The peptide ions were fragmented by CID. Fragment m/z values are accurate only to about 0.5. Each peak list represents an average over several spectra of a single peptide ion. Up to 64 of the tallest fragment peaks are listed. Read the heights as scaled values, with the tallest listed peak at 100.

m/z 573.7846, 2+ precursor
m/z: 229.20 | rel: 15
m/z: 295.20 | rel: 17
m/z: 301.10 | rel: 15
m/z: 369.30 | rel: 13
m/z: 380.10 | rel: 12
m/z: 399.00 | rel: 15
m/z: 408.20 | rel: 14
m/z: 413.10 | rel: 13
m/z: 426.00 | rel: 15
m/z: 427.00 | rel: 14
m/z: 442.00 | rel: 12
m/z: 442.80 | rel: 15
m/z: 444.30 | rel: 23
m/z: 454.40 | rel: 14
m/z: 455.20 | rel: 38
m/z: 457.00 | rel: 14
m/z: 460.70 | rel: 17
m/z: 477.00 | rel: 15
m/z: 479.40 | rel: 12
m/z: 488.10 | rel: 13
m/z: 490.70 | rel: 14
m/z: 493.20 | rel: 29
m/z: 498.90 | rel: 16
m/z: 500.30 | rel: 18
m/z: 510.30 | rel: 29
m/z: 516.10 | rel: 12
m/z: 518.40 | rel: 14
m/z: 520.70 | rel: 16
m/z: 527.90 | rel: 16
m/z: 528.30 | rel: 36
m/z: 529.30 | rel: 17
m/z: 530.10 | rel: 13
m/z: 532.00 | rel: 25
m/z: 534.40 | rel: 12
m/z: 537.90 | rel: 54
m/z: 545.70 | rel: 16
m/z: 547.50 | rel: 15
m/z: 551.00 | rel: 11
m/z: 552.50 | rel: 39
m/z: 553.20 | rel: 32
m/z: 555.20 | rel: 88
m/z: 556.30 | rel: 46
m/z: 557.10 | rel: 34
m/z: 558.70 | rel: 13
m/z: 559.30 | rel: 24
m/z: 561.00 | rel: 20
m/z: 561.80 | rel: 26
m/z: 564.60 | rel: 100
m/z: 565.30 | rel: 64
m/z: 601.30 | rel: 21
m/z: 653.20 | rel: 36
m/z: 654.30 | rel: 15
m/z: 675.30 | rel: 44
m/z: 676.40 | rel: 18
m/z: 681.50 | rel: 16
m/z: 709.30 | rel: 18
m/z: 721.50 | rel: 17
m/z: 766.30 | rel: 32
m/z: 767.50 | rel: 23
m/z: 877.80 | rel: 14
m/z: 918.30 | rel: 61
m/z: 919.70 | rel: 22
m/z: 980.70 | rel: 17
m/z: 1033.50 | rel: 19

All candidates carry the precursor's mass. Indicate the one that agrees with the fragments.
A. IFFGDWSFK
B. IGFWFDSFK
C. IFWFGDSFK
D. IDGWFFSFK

D - IDGWFFSFK.

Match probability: 98%
Assignments: 528.30: y4 | 675.30: y5 | 918.30: y7 | 1033.50: y8 | 229.20: b2 | 766.30: b6 | 601.30: b5-H2O | 564.60: precursor-H2O(2+) | 529.30: y4 iso1 | 676.40: y5 iso1